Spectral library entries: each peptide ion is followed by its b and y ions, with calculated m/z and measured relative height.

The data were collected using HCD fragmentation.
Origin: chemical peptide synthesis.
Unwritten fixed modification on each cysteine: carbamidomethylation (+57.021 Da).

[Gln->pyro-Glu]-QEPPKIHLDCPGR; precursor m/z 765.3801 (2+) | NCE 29
- 1201.567 | 2 <b10>
- 1192.625 | 6 <y10>
- 1095.573 | 4 <y9>
- 1041.536 | 14 <b9>
- 967.478 | 23 <y8>
- 926.509 | 3 <b8>
- 854.394 | 57 <y7>
- 813.425 | 7 <b7>
- 717.335 | 18 <y6>
- 676.366 | 21 <b6>
- 645.343 | 100 <y11(2+)>
- 604.251 | 11 <y5>
- 596.816 | 11 <y10(2+)>
- 563.282 | 4 <b5>
- 548.290 | 1 <y9(2+)>
- 489.224 | 38 <y4>
- 427.701 | 1 <y7(2+)>
- 338.135 | 9 <b3>
- 329.193 | 8 <y3>
- 175.119 | 5 <y1>

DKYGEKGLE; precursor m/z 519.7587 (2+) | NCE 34
- 891.457 | 9 <b8>
- 795.388 | 100 <y7>
- 778.373 | 9 <b7>
- 721.352 | 6 <b6>
- 632.325 | 67 <y6>
- 593.257 | 5 <b5>
- 575.304 | 9 <y5>
- 464.214 | 4 <b4>
- 462.245 | 47 <y8(2+)>
- 446.261 | 36 <y4>
- 407.193 | 33 <b3>
- 398.198 | 2 <y7(2+)>
- 389.690 | 4 <b7(2+)>
- 318.166 | 4 <y3>
- 261.145 | 12 <y2>
- 244.129 | 86 <b2>
- 148.060 | 64 <y1>

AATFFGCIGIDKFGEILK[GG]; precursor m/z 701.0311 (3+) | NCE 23
- 1233.684 | 4 <y10>
- 1063.578 | 5 <y8>
- 1015.524 | 4 <y17(2+)>
- 980.006 | 44 <y16(2+)>
- 948.551 | 2 <y7>
- 929.482 | 49 <y15(2+)>
- 920.969 | 2 <b17(2+)>
- 855.948 | 100 <y14(2+)>
- 820.456 | 1 <y6>
- 807.885 | 1 <b15(2+)>
- 782.414 | 57 <y13(2+)>
- 753.903 | 5 <y12(2+)>
- 673.888 | 3 <y11(2+)>
- 673.388 | 2 <y5>
- 617.346 | 5 <y10(2+)>
- 588.835 | 4 <y9(2+)>
- 538.266 | 6 <b5>
- 532.293 | 5 <y8(2+)>
- 487.324 | 1 <y3>
- 474.779 | 3 <y7(2+)>
- 391.198 | 7 <b4>
- 374.240 | 4 <y2>
- 261.156 | 9 <y1>
- 244.129 | 20 <b3>
- 143.081 | 15 <b2>

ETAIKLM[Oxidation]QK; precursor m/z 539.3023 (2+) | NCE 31
- 948.555 | 3 <y8>
- 931.492 | 6 <b8>
- 847.507 | 45 <y7>
- 803.433 | 6 <b7>
- 776.470 | 39 <y6>
- 663.386 | 100 <y5>
- 656.398 | 7 <b6>
- 543.314 | 1 <b5>
- 535.291 | 71 <y4>
- 474.781 | 56 <y8(2+)>
- 424.257 | 55 <y7(2+)>
- 422.207 | 28 <y3>
- 415.219 | 7 <b4>
- 388.739 | 17 <y6(2+)>
- 332.197 | 14 <y5(2+)>
- 302.135 | 42 <b3>
- 275.171 | 14 <y2>
- 231.098 | 21 <b2>
- 147.113 | 25 <y1>

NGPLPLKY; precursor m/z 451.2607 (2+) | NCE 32
- 787.471 | 5 <y7>
- 730.450 | 8 <y6>
- 633.397 | 16 <y5>
- 592.345 | 2 <b6>
- 520.313 | 100 <y4>
- 423.260 | 8 <y3>
- 382.208 | 3 <b4>
- 365.729 | 12 <y6(2+)>
- 310.176 | 68 <y2>
- 269.124 | 22 <b3>
- 260.660 | 4 <y4(2+)>
- 182.081 | 22 <y1>
- 172.072 | 13 <b2>

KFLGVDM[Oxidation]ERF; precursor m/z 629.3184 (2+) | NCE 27
- 1129.535 | 64 <y9>
- 982.466 | 100 <y8>
- 936.450 | 2 <b8>
- 869.382 | 83 <y7>
- 812.361 | 11 <y6>
- 713.292 | 26 <y5>
- 660.372 | 11 <b6>
- 598.265 | 20 <y4>
- 565.271 | 6 <y9(2+)>
- 546.779 | 7 <b9(2+)>
- 545.345 | 11 <b5>
- 491.737 | 6 <y8(2+)>
- 451.230 | 2 <y3>
- 446.276 | 4 <b4>
- 389.255 | 23 <b3>
- 322.187 | 7 <y2>
- 276.171 | 27 <b2>
- 166.086 | 2 <y1>

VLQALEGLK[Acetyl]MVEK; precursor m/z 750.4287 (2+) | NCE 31
- 1287.698 | 28 <y11>
- 1159.639 | 81 <y10>
- 1088.602 | 66 <y9>
- 975.518 | 91 <y8>
- 846.475 | 100 <y7>
- 789.454 | 15 <y6>
- 676.370 | 42 <y5>
- 654.382 | 7 <b6>
- 506.264 | 30 <y4>
- 412.255 | 36 <b4>
- 375.224 | 17 <y3>
- 341.218 | 50 <b3>
- 276.155 | 8 <y2>
- 213.160 | 39 <b2>
- 147.113 | 13 <y1>

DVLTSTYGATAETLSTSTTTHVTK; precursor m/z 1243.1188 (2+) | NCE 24
- 1969.971 | 14 <y19>
- 1868.924 | 27 <y18>
- 1705.860 | 89 <y17>
- 1648.839 | 27 <y16>
- 1577.802 | 84 <y15>
- 1476.754 | 59 <y14>
- 1423.695 | 8 <b14>
- 1405.717 | 81 <y13>
- 1310.611 | 8 <b13>
- 1276.674 | 68 <y12>
- 1209.563 | 14 <b12>
- 1185.605 | 8 <y23(2+)>
- 1175.627 | 35 <y11>
- 1136.071 | 49 <y22(2+)>
- 1080.521 | 35 <b11>
- 1079.529 | 49 <y21(2+)>
- 1062.543 | 100 <y10>
- 1029.005 | 49 <y20(2+)>
- 1009.484 | 22 <b10>
- 985.489 | 22 <y19(2+)>
- 975.511 | 30 <y9>
- 934.965 | 22 <y18(2+)>
- 908.436 | 35 <b9>
- 874.463 | 38 <y8>
- 837.399 | 19 <b8>
- 787.431 | 14 <y7>
- 780.377 | 16 <b7>
- 686.383 | 16 <y6>
- 617.314 | 11 <b6>
- 585.336 | 22 <y5>
- 516.266 | 5 <b5>
- 484.288 | 30 <y4>
- 429.234 | 35 <b4>
- 347.229 | 16 <y3>
- 328.187 | 19 <b3>
- 248.160 | 27 <y2>
- 215.103 | 14 <b2>

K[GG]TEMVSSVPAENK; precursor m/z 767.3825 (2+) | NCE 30
- 1291.620 | 8 <y12>
- 1273.609 | 2 <b11>
- 1190.572 | 26 <y11>
- 1061.530 | 19 <y10>
- 976.477 | 20 <b8>
- 930.489 | 18 <y9>
- 877.408 | 4 <b7>
- 831.421 | 42 <y8>
- 790.376 | 4 <b6>
- 744.389 | 6 <y7>
- 703.344 | 19 <b5>
- 657.357 | 7 <y6>
- 604.276 | 8 <b4>
- 558.288 | 100 <y5>
- 473.235 | 11 <b3>
- 461.235 | 3 <y4>
- 390.198 | 6 <y3>
- 344.193 | 12 <b2>
- 261.156 | 15 <y2>
- 147.113 | 2 <y1>

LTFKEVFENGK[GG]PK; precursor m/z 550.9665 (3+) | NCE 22
- 994.524 | 18 <b8>
- 865.482 | 22 <b7>
- 786.410 | 22 <y6>
- 769.404 | 57 <y12(2+)>
- 718.880 | 100 <y11(2+)>
- 718.413 | 32 <b6>
- 704.367 | 14 <b11(2+)>
- 657.368 | 49 <y5>
- 645.346 | 8 <y10(2+)>
- 619.345 | 3 <b5>
- 554.787 | 6 <b9(2+)>
- 543.325 | 29 <y4>
- 497.766 | 29 <b8(2+)>
- 486.303 | 4 <y3>
- 467.243 | 11 <y7(2+)>
- 433.245 | 10 <b7(2+)>
- 393.709 | 6 <y6(2+)>
- 359.710 | 2 <b6(2+)>
- 329.188 | 12 <y5(2+)>
- 272.166 | 4 <y4(2+)>
- 244.166 | 27 <y2>
- 215.139 | 33 <b2>

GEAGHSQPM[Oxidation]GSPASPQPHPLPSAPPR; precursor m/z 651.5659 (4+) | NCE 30
- 1293.706 | 3 <y12>
- 1068.595 | 12 <y10>
- 1055.421 | 5 <b11>
- 971.542 | 2 <y9>
- 968.389 | 2 <b10>
- 920.462 | 2 <y18(2+)>
- 911.368 | 2 <b9>
- 846.944 | 14 <y17(2+)>
- 834.483 | 23 <y8>
- 818.434 | 4 <y16(2+)>
- 806.397 | 4 <y24(3+)>
- 774.918 | 100 <y15(2+)>
- 726.391 | 9 <y14(2+)>
- 690.873 | 18 <y13(2+)>
- 667.279 | 21 <b7>
- 647.357 | 22 <y12(2+)>
- 646.328 | 10 <y19(3+)>
- 624.346 | 14 <y6>
- 539.221 | 1 <b6>
- 534.801 | 8 <y10(2+)>
- 528.214 | 10 <b11(2+)>
- 516.948 | 14 <y15(3+)>
- 484.698 | 5 <b10(2+)>
- 456.187 | 8 <b9(2+)>
- 452.189 | 3 <b5>
- 382.670 | 7 <b8(2+)>
- 369.224 | 4 <y3>
- 312.677 | 3 <y6(2+)>
- 187.071 | 6 <b2>

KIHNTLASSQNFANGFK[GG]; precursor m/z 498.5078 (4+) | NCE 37
- 952.521 | 10 <b9>
- 865.489 | 14 <b8>
- 797.394 | 4 <y6>
- 778.457 | 19 <b7>
- 707.420 | 14 <b6>
- 650.326 | 6 <y5>
- 597.815 | 14 <b11(2+)>
- 594.336 | 17 <b5>
- 579.289 | 9 <y4>
- 540.793 | 11 <b10(2+)>
- 493.288 | 6 <b4>
- 476.764 | 12 <b9(2+)>
- 465.246 | 21 <y3>
- 433.248 | 22 <b8(2+)>
- 408.224 | 30 <y2>
- 389.732 | 22 <b7(2+)>
- 379.245 | 10 <b3>
- 354.214 | 17 <b6(2+)>
- 297.672 | 10 <b5(2+)>
- 261.156 | 100 <y1>
- 242.186 | 9 <b2>
- 127.087 | 6 <b3(3+)>

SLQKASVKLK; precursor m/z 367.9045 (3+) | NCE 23
- 773.524 | 5 <y7>
- 645.429 | 21 <y6>
- 615.346 | 8 <b6>
- 574.392 | 16 <y5>
- 528.314 | 5 <b5>
- 507.837 | 37 <y9(2+)>
- 487.360 | 8 <y4>
- 451.295 | 100 <y8(2+)>
- 388.292 | 16 <y3>
- 387.266 | 21 <y7(2+)>
- 329.182 | 3 <b3>
- 323.218 | 5 <y6(2+)>
- 287.700 | 5 <y5(2+)>
- 260.197 | 13 <y2>
- 201.123 | 37 <b2>
- 147.113 | 45 <y1>